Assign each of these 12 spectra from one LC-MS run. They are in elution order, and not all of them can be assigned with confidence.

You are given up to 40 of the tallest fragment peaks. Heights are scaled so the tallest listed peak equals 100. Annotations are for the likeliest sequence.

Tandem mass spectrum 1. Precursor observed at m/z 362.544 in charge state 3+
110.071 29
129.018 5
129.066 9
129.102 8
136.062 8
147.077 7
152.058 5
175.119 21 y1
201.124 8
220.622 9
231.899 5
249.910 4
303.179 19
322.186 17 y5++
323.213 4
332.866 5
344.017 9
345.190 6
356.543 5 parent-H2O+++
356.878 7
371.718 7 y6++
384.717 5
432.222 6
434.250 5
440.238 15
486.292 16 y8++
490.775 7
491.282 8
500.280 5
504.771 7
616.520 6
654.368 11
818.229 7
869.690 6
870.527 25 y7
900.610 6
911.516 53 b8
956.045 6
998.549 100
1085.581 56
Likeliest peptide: NTKVPRNTR
Certainty: 95%
Share of listed intensity explained: 26%
Bonds covered: 5 of 8
Precursor neutral mass: 1084.610 Da
Likely also present: SSTRLTHQR (3+), giving y2 303.179, b4 432.222, y3 440.238, y5 654.368, y8 998.549

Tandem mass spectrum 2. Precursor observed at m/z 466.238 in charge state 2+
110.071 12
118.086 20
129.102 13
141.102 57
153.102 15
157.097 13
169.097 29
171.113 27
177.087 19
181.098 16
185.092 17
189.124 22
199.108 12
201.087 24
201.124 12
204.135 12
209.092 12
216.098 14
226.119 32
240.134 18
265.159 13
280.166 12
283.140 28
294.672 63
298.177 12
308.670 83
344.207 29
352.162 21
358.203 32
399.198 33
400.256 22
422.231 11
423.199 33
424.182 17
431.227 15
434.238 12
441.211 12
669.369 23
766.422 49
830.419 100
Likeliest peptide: unidentified
Precursor neutral mass: 930.461 Da

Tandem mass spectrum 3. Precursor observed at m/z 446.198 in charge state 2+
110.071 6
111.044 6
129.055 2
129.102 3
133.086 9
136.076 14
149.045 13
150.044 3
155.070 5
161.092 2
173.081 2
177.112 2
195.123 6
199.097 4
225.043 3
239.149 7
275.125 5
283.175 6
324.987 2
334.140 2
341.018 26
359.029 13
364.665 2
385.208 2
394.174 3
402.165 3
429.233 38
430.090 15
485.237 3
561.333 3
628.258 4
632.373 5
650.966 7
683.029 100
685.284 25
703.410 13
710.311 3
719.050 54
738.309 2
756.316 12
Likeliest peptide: no peptide assigned
Precursor neutral mass: 890.381 Da

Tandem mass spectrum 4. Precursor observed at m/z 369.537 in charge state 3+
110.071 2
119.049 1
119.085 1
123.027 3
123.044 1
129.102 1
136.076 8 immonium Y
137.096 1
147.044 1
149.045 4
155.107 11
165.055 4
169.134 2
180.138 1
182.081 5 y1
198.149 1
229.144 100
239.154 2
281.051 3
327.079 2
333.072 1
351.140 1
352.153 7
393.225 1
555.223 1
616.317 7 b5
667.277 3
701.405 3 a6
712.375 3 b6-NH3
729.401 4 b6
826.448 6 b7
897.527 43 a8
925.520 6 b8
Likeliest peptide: STRDRIPVY
Certainty: 90%
Share of listed intensity explained: 35%
Bonds covered: 4 of 8
Precursor neutral mass: 1105.589 Da

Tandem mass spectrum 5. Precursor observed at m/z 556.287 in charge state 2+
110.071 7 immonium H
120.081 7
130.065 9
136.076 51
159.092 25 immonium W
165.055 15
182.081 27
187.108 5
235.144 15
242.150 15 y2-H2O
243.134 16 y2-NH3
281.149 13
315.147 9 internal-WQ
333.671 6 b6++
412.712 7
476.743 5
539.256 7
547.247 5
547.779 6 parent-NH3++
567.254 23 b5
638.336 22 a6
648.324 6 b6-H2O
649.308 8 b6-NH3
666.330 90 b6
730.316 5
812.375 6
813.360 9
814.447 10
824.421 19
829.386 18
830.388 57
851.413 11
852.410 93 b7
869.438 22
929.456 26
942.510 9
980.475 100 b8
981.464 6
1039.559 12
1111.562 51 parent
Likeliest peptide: HRDGTVWQL
Certainty: 85%
Not ruled out: something unlisted, 15%
Share of listed intensity explained: 56%
Bonds covered: 4 of 8
Precursor neutral mass: 1110.559 Da

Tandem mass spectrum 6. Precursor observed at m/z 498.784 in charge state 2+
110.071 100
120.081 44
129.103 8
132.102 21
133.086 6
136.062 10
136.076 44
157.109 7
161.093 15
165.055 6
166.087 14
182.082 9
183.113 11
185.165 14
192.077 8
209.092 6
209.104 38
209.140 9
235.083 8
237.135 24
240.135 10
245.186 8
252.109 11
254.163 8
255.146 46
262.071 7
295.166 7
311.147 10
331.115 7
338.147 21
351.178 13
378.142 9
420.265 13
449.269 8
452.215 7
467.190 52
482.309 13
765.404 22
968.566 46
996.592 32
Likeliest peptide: none found
Precursor neutral mass: 995.553 Da

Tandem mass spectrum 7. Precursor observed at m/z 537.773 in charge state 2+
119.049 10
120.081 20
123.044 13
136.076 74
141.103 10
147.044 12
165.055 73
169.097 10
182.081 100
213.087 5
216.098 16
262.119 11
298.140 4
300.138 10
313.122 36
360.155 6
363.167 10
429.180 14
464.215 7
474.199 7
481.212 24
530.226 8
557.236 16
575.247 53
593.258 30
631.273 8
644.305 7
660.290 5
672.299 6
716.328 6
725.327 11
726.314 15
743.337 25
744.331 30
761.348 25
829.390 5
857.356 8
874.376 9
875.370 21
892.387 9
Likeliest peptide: unidentified
Precursor neutral mass: 1073.531 Da

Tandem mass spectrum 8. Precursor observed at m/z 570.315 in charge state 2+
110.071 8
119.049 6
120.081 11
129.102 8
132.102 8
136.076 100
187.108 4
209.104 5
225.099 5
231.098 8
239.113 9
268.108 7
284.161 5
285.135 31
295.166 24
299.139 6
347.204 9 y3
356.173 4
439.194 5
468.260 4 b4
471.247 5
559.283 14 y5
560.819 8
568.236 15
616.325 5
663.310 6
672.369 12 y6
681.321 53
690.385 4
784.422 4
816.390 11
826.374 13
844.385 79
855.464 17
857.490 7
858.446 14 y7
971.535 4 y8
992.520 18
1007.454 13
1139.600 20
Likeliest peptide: APIWIPDTRA
Certainty: 90%
Share of listed intensity explained: 10%
Bonds covered: 5 of 9
Precursor neutral mass: 1138.615 Da

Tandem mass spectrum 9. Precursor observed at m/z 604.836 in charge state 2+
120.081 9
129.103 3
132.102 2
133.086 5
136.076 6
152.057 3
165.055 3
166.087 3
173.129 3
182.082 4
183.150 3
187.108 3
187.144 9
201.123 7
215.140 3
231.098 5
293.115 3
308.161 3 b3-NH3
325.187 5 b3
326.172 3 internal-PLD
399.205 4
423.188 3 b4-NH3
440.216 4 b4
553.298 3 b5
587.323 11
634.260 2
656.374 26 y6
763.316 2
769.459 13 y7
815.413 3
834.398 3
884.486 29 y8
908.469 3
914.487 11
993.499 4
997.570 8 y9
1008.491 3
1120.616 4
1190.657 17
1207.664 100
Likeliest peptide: NPLDLPERIAA
Certainty: 90%
Share of listed intensity explained: 29%
Bonds covered: 4 of 10
Precursor neutral mass: 1207.657 Da

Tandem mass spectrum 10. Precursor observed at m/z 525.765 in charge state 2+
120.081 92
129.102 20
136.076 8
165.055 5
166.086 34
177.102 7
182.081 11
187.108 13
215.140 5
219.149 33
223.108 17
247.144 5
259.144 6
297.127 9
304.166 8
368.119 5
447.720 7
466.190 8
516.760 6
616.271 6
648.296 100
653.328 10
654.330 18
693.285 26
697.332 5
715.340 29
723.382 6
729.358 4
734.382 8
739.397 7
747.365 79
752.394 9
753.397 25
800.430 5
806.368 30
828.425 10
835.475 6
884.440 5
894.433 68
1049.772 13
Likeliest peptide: no reliable match
Precursor neutral mass: 1049.515 Da

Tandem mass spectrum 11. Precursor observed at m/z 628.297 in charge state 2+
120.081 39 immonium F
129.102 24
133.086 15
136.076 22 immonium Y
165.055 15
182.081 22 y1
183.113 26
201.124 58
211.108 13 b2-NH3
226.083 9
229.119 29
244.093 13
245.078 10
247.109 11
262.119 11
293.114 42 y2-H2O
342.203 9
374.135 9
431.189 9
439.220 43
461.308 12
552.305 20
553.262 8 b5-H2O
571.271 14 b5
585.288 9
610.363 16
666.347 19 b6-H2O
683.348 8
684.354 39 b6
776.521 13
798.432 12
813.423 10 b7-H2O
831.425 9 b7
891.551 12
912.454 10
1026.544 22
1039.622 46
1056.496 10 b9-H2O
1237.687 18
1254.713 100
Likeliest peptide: QVVDEIFNEY
Certainty: 90%
Share of listed intensity explained: 29%
Bonds covered: 4 of 9
Precursor neutral mass: 1254.579 Da
Likely also present: EVIDLMIKEY (2+), giving b2 229.119, b3 342.203, y3 439.220, y4 552.305, y5 683.348

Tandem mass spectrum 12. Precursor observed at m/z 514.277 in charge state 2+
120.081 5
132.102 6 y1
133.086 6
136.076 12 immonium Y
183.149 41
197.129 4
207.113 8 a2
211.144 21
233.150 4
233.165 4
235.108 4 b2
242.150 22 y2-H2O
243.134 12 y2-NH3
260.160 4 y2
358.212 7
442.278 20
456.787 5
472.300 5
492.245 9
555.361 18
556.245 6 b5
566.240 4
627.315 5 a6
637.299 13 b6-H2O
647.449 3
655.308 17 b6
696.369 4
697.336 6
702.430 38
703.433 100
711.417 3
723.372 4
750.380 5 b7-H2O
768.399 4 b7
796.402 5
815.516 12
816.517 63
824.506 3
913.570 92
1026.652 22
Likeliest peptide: YAYTGVLQL
Certainty: 90%
Share of listed intensity explained: 19%
Bonds covered: 5 of 8
Precursor neutral mass: 1026.539 Da

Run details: The analysed material came from Homo sapiens. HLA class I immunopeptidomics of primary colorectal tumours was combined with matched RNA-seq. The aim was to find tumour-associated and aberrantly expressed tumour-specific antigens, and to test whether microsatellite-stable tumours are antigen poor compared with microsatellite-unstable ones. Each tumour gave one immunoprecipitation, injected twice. The sample: material: primary tumor tissue (colon); clinical group: colorectal adenocarcinoma; extract: HLA class I peptides (W6/32 immunoprecipitation). Enzyme: none (no digestion step). These spectra were measured on Orbitrap Ascend.